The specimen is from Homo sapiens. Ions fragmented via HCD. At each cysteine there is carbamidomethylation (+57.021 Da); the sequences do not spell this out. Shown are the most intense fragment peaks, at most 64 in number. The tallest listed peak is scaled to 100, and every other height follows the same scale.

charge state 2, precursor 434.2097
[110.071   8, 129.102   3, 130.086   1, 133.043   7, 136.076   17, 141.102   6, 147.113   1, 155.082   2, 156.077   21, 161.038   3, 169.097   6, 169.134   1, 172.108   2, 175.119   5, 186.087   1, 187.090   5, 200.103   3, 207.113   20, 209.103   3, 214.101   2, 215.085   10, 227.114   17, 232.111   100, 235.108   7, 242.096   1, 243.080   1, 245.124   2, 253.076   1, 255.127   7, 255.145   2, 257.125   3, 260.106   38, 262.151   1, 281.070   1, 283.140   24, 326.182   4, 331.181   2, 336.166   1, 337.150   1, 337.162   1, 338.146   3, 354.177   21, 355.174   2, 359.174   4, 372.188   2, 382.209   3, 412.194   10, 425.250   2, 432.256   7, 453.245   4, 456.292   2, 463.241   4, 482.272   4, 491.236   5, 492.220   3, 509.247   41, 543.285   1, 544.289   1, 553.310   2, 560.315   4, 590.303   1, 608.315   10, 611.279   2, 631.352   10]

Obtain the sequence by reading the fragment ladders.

With a charge of 2+, the precursor at m/z 434.2097 amounts to 866.405 Da as a neutral molecule.

The y series is read from the C-terminus and starts from water plus a proton (19.018):
y1 156.077: +137.059 = H
y2 227.114: +71.037 = A
y3 355.174: +128.060 = Q
y4 412.194: +57.020 = G
y5 509.247: +97.053 = P
y6 608.315: +99.068 = V
What is left from the last y ion to MH+: 259.10 = perhaps C(+57.02) + V, or M + Q (order unknown)

b ions in order from the N-terminus, measured from a proton (1.007):
b2 260.106: +259.099 = perhaps C(+57.02) + V, or M + Q (order unknown)
b3 359.174: +99.068 = V

Putting the steps together: [259.099 Da]VPGQAH. This is not a full sequence.

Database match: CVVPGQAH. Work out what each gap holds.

The gap of 259.099 is C[Carbamidomethyl]V, calculated 259.099.
Peptide mass: 866.407 Da (calculated).

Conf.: firm, 99%
Ions assigned: immonium H (110.071), a1 (133.043), internal PG (155.082), y1 (156.077), internal QA-28 (172.108), internal GQ (186.087), internal QA (200.103), y2-18 (209.103), y2 (227.114), a2 (232.111), b2-18 (242.096), y5^2+ (255.127), internal GQA (257.125), b2 (260.106), internal PGQ (283.140), a3 (331.181), y3-18 (337.162), y3-17 (338.146), internal PGQA (354.177), y3 (355.174), b3 (359.174), internal VPGQ (382.209), y4 (412.194), y5-17 (492.220), y5 (509.247), y6 (608.315)